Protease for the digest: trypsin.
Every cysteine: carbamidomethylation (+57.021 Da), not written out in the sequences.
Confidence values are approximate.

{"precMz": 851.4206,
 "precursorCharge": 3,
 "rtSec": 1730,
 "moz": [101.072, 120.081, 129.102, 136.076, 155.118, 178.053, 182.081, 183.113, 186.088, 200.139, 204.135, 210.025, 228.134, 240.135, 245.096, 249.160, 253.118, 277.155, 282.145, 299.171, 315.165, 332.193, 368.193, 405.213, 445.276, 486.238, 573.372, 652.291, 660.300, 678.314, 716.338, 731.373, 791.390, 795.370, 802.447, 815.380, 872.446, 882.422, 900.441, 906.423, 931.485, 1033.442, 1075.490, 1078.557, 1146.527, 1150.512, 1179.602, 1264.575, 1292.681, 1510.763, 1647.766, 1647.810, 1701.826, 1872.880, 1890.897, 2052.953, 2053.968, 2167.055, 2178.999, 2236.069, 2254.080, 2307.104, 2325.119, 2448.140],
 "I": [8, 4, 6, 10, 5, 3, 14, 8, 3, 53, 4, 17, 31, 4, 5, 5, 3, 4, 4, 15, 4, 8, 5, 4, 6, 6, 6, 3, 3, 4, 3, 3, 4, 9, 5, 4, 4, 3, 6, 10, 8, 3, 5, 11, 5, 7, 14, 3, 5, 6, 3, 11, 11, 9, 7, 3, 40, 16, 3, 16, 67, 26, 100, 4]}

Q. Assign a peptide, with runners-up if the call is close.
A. NLASLYQDHSMLTFENDKIQGK [99%]

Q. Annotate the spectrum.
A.
- y2, 204.135
- y3, 332.193
- y4, 445.276
- y5, 573.372
- y7, 802.447
- y8, 931.485
- y9, 1078.557
- y10, 1179.602
- y11, 1292.681
- y13, 1510.763
- y14, 1647.810
- y16, 1890.897
- y17, 2053.968
- y18, 2167.055
- y19, 2254.080
- y20, 2325.119
- b2, 228.134
- b3, 299.171
- y1-18, 129.102
- y3-17, 315.165
- y16-18, 1872.880
- y19-18, 2236.069
- y20-18, 2307.104
- b3-17, 282.145
- b4-18, 368.193
- a2, 200.139
- QG internal, 186.088
- LY-28 internal, 249.160
- LY internal, 277.155
- LYQ internal, 405.213
- imm(Q), 101.072
- imm(F), 120.081
- imm(Y), 136.076

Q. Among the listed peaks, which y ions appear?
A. y2, y3, y4, y5, y7, y8, y9, y10, y11, y13, y14, y16, y17, y18, y19 and y20.

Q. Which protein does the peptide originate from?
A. Nuclear transport factor 2 (ACA1_066010, L8GXR0), residues 25 to 46.

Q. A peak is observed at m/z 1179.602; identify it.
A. The peak at m/z 1179.602 is the ion y10, which here means the last 10 residues (TFENDKIQGK), charge 1+.

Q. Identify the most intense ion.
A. Identity of m/z 2325.119: y20 - the last 20 residues (ASLYQDHSMLTFENDKIQGK), charge 1+.